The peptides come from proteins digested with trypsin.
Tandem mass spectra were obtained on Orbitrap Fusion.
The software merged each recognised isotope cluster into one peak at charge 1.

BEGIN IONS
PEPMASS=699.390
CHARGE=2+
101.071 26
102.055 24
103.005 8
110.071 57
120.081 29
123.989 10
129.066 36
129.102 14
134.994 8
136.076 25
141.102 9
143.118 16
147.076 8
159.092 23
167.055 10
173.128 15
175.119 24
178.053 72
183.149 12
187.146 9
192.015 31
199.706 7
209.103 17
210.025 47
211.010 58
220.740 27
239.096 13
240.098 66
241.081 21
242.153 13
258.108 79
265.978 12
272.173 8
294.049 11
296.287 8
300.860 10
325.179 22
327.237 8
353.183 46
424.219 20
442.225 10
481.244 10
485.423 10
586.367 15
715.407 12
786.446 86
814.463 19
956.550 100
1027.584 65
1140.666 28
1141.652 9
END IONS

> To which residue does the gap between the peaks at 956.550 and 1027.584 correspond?
The peaks are 71.034 apart, matching alanine (A) with residue mass 71.037.

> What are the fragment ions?
175.119 = y1 +R, 586.367 = y5, 715.407 = y6 +E, 786.446 = y7 +A, 956.550 = y9 +GI, 1027.584 = y10 +A, 1140.666 = y11 +I, 258.108 = b2 +EQ, 442.225 = b4 +IA, 240.098 = b2-H2O, 241.081 = b2-NH3, 353.183 = b3-H2O, 424.219 = b4-H2O, 481.244 = b5-H2O, 102.055 = a1, 129.066 = int(AG), 101.071 = immonium Q

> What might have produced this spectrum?
#1 EQIAGIAEIQLGR, 99%